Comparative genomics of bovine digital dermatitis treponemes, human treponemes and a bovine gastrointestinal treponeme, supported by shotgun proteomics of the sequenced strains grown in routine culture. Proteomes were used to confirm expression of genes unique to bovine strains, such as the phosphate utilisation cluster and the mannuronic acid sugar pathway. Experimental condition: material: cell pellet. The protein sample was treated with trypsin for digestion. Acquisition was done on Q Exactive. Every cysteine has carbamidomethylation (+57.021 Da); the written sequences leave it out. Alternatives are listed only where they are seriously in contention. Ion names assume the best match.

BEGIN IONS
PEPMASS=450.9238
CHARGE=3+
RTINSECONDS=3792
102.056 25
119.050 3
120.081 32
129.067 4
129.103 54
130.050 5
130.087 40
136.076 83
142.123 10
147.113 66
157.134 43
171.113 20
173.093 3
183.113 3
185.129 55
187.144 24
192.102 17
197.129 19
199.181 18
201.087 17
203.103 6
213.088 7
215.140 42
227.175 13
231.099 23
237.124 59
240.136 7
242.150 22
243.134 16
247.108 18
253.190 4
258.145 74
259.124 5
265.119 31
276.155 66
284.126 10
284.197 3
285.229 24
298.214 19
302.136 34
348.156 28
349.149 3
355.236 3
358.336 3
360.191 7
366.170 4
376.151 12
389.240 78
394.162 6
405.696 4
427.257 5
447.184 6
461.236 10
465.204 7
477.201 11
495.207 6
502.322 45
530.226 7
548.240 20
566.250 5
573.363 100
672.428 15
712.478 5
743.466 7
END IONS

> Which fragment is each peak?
[(147.113, "y1+"), (276.155, "y2+"), (389.240, "y3+"), (502.322, "y4+"), (573.363, "y5+"), (672.428, "y6+"), (743.466, "y7+"), (215.140, "b2+"), (129.103, "y1-H2O+"), (130.087, "y1-NH3+"), (258.145, "y2-H2O+"), (259.124, "y2-NH3+"), (197.129, "b2-H2O+"), (360.191, "b3-H2O+"), (461.236, "b4-H2O+"), (187.144, "a2+"), (157.134, "int. AL-CO"), (171.113, "int. AV"), (173.093, "int. EA-CO"), (185.129, "int. AL"), (199.181, "int. LL-CO"), (201.087, "int. EA"), (203.103, "int. TE-CO"), (213.088, "int. TE-H2O"), (227.175, "int. LL"), (231.099, "int. TE"), (237.124, "int. TY-CO"), (242.150, "int. AVA"), (243.134, "int. LE"), (247.108, "int. TY-H2O"), (265.119, "int. TY"), (284.126, "int. TEA-H2O"), (284.197, "int. VAL"), (298.214, "int. ALL"), (302.136, "int. TEA"), (355.236, "int. AVAL"), (376.151, "int. YTE-H2O"), (394.162, "int. YTE"), (427.257, "int. ALLE"), (495.207, "int. TYTE"), (102.056, "imm. E"), (136.076, "imm. Y")]

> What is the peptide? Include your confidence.
ITYTEAVALLEK
Probability correct: 0.99
Alternative assignments: none close

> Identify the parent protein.
Asparagine--tRNA ligase (asnS, A0AAE6M6Y3, Treponema phagedenis), residues 318 to 329.